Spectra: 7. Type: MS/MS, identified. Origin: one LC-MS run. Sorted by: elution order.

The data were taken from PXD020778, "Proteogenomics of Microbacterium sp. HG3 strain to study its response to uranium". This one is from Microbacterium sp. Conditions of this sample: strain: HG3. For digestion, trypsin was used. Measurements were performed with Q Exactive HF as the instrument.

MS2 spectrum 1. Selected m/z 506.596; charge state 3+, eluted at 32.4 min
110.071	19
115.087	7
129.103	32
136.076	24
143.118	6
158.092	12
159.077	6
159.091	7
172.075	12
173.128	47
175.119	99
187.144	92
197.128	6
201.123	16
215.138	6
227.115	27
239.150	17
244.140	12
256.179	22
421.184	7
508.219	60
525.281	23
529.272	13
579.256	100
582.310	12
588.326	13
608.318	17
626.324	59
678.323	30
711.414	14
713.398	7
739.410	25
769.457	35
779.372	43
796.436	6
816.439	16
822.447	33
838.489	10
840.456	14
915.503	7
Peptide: VRPGDTITVASMDR (99%)
Share of listed intensity explained: 74%
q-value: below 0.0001
Precursor neutral mass: 1516.766 Da
Peak labels:
110.071	19	unknown
115.087	7	unknown
129.103	32	unknown
136.076	24	unknown
143.118	6	unknown
158.092	12	y1-NH3
159.077	6	int(AS)
159.091	7	unknown
172.075	12	unknown
173.128	47	int(TV-CO)
175.119	99	y1
187.144	92	int(TI-CO)
197.128	6	int(TI-H2O)
201.123	16	int(TV)
215.138	6	int(TI)
227.115	27	unknown
239.150	17	b2-NH3
244.140	12	unknown
256.179	22	b2
421.184	7	y3
508.219	60	y4
525.281	23	b5
529.272	13	unknown
579.256	100	y5
582.310	12	unknown
588.326	13	unknown
608.318	17	b6-H2O
626.324	59	b6
678.323	30	y6
711.414	14	a7
713.398	7	unknown
739.410	25	b7
769.457	35	unknown
779.372	43	y7
796.436	6	unknown
816.439	16	unknown
822.447	33	b8-H2O
838.489	10	unknown
840.456	14	b8
915.503	7	unknown

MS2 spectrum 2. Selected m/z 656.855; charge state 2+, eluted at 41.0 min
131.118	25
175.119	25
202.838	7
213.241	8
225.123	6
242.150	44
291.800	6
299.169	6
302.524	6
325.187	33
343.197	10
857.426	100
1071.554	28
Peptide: LQTLPVSFHDR (90%)
Share of listed intensity explained: 81%
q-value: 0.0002
Precursor neutral mass: 1311.695 Da
Peak labels:
131.118	25	unknown
175.119	25	y1
202.838	7	unknown
213.241	8	unknown
225.123	6	b2-NH3
242.150	44	b2
291.800	6	unknown
299.169	6	unknown
302.524	6	unknown
325.187	33	b3-H2O
343.197	10	b3
857.426	100	y7
1071.554	28	y9

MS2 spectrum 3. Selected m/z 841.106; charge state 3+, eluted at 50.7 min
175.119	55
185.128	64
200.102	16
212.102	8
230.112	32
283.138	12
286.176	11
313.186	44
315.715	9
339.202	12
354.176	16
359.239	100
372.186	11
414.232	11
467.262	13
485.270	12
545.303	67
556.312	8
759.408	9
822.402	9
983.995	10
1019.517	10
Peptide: LAQTAAEHGVEADRLTVVDADALR (90%)
Share of listed intensity explained: 84%
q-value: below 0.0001
Precursor neutral mass: 2520.296 Da
Peak labels:
175.119	55	y1
185.128	64	b2
200.102	16	int(AQ)
212.102	8	int(QT-H2O)
230.112	32	int(QT)
283.138	12	unknown
286.176	11	unknown
313.186	44	b3
315.715	9	unknown
339.202	12	unknown
354.176	16	unknown
359.239	100	y3
372.186	11	int(AQTA)
414.232	11	b4
467.262	13	b5-H2O
485.270	12	b5
545.303	67	y5
556.312	8	b6
759.408	9	unknown
822.402	9	b8
983.995	10	unknown
1019.517	10	unknown

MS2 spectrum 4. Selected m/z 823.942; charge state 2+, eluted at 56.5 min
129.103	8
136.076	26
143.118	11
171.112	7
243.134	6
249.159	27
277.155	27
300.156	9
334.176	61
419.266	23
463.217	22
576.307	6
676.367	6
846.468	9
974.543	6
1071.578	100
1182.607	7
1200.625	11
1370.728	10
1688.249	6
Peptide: IYGIEPGAGLTAQTQK (90%)
Share of listed intensity explained: 91%
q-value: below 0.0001
Precursor neutral mass: 1645.869 Da
Peak labels:
129.103	8	y1-H2O
136.076	26	imm Y
143.118	11	int(GI-CO)
171.112	7	int(GI)
243.134	6	int(IE)
249.159	27	a2
277.155	27	b2
300.156	9	int(GIE)
334.176	61	b3
419.266	23	unknown
463.217	22	int(YGIE)
576.307	6	b5
676.367	6	y6
846.468	9	y8
974.543	6	unknown
1071.578	100	y11
1182.607	7	y12-H2O
1200.625	11	y12
1370.728	10	y14
1688.249	6	unknown

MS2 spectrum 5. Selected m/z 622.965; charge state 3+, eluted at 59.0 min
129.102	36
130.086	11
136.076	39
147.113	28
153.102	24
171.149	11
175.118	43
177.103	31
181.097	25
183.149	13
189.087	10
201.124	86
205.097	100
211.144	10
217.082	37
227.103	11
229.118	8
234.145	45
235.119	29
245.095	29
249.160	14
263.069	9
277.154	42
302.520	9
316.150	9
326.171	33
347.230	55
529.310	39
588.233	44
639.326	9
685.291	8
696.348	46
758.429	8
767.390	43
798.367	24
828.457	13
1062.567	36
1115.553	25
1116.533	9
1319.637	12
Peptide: FGVPM(ox)GFGGPHAGYMAVR (90%)
Share of listed intensity explained: 31%
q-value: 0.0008
Precursor neutral mass: 1865.873 Da
Peak labels:
129.102	36	unknown
130.086	11	unknown
136.076	39	imm Y
147.113	28	unknown
153.102	24	unknown
171.149	11	unknown
175.118	43	y1
177.103	31	a2
181.097	25	unknown
183.149	13	unknown
189.087	10	unknown
201.124	86	unknown
205.097	100	b2
211.144	10	unknown
217.082	37	unknown
227.103	11	unknown
229.118	8	unknown
234.145	45	unknown
235.119	29	unknown
245.095	29	unknown
249.160	14	unknown
263.069	9	unknown
277.154	42	unknown
302.520	9	unknown
316.150	9	unknown
326.171	33	unknown
347.230	55	unknown
529.310	39	unknown
588.233	44	unknown
639.326	9	y5
685.291	8	unknown
696.348	46	y6
758.429	8	unknown
767.390	43	y7
798.367	24	unknown
828.457	13	unknown
1062.567	36	unknown
1115.553	25	y11
1116.533	9	unknown
1319.637	12	y13

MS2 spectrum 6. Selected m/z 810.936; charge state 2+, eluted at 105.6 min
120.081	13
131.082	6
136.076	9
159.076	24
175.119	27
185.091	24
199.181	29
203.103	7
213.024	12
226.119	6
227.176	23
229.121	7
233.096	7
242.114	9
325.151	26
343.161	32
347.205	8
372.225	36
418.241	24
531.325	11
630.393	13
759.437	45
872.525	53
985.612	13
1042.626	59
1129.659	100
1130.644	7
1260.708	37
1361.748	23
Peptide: SATTMSGLLEVLATAR (99%)
Share of listed intensity explained: 84%
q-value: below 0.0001
Precursor neutral mass: 1619.857 Da
Peak labels:
120.081	13	unknown
131.082	6	a2
136.076	9	unknown
159.076	24	b2
175.119	27	y1
185.091	24	int(TT-H2O)
199.181	29	int(LL-CO)
203.103	7	int(TT)
213.024	12	unknown
226.119	6	unknown
227.176	23	int(LL)
229.121	7	int(EV)
233.096	7	int(TM)
242.114	9	b3-H2O
325.151	26	unknown
343.161	32	b4-H2O
347.205	8	y3
372.225	36	unknown
418.241	24	y4
531.325	11	y5
630.393	13	y6
759.437	45	y7
872.525	53	y8
985.612	13	y9
1042.626	59	y10
1129.659	100	y11
1130.644	7	unknown
1260.708	37	y12
1361.748	23	y13

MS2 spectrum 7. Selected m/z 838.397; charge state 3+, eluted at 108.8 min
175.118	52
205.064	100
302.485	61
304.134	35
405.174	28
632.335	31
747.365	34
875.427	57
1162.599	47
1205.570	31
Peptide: GM(ox)VAFEGIDKLMAQMGADVTDAAR (90%)
Share of listed intensity explained: 77%
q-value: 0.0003
Precursor neutral mass: 2512.169 Da
Peak labels:
175.118	52	y1
205.064	100	b2
302.485	61	unknown
304.134	35	b3
405.174	28	int(AFEG)
632.335	31	y6
747.365	34	y7
875.427	57	y9
1162.599	47	unknown
1205.570	31	y12